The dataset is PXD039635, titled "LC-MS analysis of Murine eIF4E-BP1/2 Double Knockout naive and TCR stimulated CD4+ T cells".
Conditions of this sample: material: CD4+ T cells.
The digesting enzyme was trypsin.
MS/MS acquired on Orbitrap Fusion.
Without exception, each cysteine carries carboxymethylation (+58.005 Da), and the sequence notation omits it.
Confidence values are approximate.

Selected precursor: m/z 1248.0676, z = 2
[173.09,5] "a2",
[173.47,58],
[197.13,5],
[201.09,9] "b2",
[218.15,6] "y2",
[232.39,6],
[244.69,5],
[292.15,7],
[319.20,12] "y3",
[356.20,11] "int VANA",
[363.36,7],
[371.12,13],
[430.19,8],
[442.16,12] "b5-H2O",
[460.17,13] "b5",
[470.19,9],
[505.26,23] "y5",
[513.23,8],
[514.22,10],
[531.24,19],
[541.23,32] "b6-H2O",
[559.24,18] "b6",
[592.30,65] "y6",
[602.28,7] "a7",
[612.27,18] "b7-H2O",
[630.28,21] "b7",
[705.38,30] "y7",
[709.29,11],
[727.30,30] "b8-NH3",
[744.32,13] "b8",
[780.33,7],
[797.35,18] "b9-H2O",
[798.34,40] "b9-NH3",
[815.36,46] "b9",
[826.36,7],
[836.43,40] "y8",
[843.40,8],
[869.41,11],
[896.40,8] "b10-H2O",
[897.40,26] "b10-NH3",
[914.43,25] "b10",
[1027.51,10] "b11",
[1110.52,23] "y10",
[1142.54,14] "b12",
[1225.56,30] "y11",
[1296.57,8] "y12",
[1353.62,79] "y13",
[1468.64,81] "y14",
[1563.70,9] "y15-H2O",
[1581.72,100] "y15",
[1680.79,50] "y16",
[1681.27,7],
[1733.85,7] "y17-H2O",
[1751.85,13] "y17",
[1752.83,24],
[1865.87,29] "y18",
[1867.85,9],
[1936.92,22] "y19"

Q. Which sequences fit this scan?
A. AEGSDVANAVLDGADCIMLSGETAK
Match probability: 99%

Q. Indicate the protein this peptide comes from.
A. Pyruvate kinase PKM (Pkm, P52480), residues 343 to 367.

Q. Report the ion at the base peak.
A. At m/z 1581.72: y15, corresponding to the last 15 residues (LDGADCIMLSGETAK), charge 1+.

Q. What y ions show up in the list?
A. y2, y3, y5, y6, y7, y8, y10, y11, y12, y13, y14, y15, y16, y17, y18 and y19.